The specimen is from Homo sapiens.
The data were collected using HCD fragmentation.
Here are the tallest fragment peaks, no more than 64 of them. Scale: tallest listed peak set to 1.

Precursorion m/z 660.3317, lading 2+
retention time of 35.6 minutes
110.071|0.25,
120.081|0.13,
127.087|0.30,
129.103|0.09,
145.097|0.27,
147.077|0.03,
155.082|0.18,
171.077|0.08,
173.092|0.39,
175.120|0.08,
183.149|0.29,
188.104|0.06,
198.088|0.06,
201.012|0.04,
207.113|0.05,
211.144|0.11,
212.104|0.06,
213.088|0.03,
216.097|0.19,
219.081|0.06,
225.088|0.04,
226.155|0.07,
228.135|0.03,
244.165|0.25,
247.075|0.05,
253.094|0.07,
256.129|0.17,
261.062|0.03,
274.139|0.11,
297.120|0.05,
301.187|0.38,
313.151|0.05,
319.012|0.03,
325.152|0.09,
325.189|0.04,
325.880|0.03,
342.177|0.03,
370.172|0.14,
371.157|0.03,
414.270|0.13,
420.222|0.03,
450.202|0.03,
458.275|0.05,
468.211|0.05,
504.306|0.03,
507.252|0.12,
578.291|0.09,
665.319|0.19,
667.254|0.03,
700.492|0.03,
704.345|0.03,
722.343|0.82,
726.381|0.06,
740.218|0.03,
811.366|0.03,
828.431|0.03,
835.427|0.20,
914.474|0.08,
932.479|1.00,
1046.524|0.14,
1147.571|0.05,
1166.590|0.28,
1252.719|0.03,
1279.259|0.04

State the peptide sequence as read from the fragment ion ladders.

Neutral mass 1318.649 Da (precursor m/z 660.3317, 2+).

We read the y series from the C-terminus, starting from water plus a proton (19.018):
y1 175.120: +156.102 = R
y(n) 420.222: +245.102 = a gap (could be M + N, in either order)
y(n) 507.252: +87.030 = S
y(n) 578.291: +71.039 = A
y(n) 665.319: +87.028 = S
y(n) 722.343: +57.024 = G
y(n) 835.427: +113.084 = L/I
y(n) 932.479: +97.052 = P
y(n) 1046.524: +114.045 = N
y(n) 1147.571: +101.047 = T
Interval from the last y ion to the full peptide (MH+): 172.09 = a gap (could be A + T, in either order)

b series | from N-terminus | start H+ (1.007):
b2 173.092: +172.085 = a gap (could be A + T, in either order)
b3 274.139: +101.047 = T

The steps fix <172.085>TNPLGSAS<245.102>R, where a mass stands for residues that they leave open. L is written for L/I.

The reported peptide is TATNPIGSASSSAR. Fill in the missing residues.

TA accounts for the 172.085 gap (calc. 172.085).
SSA accounts for the 245.102 gap (calc. 245.101).
The peptide's calculated mass is 1318.648 Da.

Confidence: firm
Peaks accounted for: 145.097 = a2; 155.082 = b2-18; 173.092 = b2; 175.120 = y1; 183.149 = int. PI-28; 188.104 = int. TN-28; 198.088 = int. TN-18; 211.144 = int. PI; 212.104 = int. NP; 216.097 = int. TN; 256.129 = b3-18; 274.139 = b3; 313.151 = int. TNP; 325.189 = int. NPI; 370.172 = b4-18; 371.157 = b4-17; 420.222 = y4; 468.211 = b5-17; 507.252 = y5; 578.291 = y6; 665.319 = y7; 722.343 = y8; 835.427 = y9; 914.474 = y10-18; 932.479 = y10; 1046.524 = y11; 1147.571 = y12